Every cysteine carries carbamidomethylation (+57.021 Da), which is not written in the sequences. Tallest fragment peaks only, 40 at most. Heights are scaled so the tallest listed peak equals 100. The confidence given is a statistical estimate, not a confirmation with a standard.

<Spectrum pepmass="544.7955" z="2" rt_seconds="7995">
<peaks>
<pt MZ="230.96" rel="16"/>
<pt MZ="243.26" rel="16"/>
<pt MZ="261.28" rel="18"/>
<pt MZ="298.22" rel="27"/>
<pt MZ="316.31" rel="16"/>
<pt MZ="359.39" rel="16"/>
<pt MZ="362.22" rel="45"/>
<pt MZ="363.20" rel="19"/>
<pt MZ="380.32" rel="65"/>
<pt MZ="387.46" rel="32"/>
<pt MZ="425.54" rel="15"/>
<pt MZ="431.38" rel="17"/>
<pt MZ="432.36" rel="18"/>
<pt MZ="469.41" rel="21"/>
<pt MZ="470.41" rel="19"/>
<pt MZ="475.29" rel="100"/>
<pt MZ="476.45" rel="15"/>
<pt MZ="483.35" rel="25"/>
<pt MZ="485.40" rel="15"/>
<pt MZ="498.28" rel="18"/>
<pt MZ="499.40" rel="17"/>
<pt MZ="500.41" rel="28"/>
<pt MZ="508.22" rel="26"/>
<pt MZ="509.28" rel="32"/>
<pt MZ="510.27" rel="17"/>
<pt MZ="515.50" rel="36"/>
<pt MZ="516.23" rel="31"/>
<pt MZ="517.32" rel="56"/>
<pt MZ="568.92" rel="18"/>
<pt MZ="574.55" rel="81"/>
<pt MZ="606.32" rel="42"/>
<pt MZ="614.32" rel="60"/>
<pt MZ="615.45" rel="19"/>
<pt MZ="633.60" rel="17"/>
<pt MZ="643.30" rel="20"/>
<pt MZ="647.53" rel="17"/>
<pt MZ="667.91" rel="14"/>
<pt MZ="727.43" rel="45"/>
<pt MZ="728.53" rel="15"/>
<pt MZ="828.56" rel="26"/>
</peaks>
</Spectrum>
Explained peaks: 261.28: y2; 362.22: y3; 475.29: y4; 574.55: y5; 316.31: b3; 387.46: b4; 515.50: b5; 614.32: b6; 727.43: b7; 828.56: b8; 243.26: y2-H2O; 298.22: b3-H2O; 498.28: b5-NH3; 359.39: a4; 476.45: y4 isotope; 615.45: b6 isotope; 728.53: b7 isotope
Interpretation: DSLAQVLTEL (near certain, 99%)
Modifications: none
Intensity explained: 51%
Protein match: Acetyl-CoA carboxylase (cut6, P78820)
Location: 2255-2264
Protein's organism: Schizosaccharomyces pombe
Neutral mass: 1087.576 Da
Residues the ladder does not order: D1-L3, E9-L10

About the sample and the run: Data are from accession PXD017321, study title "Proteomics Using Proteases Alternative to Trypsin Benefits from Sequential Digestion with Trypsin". Taxon: Schizosaccharomyces pombe OY26. The spectra come from LTQ Orbitrap Elite, and fragmentation was by CID. The fragment scans are low resolution (about ±0.5 m/z).